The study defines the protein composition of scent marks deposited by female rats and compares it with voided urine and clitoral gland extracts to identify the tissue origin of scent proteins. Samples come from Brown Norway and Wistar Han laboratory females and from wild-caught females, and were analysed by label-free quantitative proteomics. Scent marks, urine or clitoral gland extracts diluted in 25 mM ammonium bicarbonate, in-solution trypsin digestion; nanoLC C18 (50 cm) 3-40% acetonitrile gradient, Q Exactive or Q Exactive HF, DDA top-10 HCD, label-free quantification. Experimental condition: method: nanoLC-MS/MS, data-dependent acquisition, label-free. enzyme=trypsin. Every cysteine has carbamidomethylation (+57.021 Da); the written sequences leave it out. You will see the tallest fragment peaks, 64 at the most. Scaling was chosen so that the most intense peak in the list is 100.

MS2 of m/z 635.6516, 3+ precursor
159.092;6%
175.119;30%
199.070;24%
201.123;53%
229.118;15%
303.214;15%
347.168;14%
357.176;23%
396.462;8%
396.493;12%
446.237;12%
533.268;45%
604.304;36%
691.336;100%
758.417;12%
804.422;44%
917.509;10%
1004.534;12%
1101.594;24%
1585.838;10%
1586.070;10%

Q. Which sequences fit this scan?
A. DIQMTQSPSLLSASVGDR (near certain, 99%)

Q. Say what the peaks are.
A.
175.12 y1
201.12 a2
229.12 b2
347.17 y3
357.18 b3
446.24 y4
533.27 y5
604.30 y6
691.34 y7
804.42 y8
917.51 y9
1004.53 y10
1101.59 y11

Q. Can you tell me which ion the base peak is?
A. The ion observed at m/z 691.336 is y7. It represents the last 7 residues (SASVGDR), charge 1+.